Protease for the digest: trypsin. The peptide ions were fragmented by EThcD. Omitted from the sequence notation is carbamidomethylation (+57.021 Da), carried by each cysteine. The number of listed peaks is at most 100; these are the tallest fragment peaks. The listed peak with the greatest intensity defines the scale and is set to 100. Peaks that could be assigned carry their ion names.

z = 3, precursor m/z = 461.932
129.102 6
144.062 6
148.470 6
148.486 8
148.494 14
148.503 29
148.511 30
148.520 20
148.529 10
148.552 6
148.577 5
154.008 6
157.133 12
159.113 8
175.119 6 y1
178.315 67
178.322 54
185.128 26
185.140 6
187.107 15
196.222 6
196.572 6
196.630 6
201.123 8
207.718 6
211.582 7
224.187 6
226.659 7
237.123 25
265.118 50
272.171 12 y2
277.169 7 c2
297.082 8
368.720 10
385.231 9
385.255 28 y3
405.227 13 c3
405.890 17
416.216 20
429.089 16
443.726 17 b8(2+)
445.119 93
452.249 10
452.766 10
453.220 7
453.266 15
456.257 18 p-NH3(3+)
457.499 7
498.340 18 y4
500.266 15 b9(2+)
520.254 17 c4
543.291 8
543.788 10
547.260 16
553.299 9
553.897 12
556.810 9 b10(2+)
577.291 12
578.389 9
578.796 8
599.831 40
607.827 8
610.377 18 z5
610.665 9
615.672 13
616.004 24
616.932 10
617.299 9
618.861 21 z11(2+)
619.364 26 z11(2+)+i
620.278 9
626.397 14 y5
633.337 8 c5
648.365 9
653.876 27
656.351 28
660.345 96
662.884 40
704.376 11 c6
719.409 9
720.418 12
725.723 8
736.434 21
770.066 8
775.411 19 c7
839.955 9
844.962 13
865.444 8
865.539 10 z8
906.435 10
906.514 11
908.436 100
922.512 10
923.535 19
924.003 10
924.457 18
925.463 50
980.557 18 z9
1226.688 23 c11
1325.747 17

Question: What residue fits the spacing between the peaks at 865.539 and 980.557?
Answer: A residue mass of 115.027, that of aspartate (D), matches the observed gap of 115.018.

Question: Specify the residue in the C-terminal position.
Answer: That is arginine (R).

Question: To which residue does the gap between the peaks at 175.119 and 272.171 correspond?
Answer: The residue mass of proline (P) is 97.053, which matches the gap of 97.052.

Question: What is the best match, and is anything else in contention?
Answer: MKQDLAAQLLPR
Probability correct: 99%

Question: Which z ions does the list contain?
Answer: z5, z8, z9 and z11.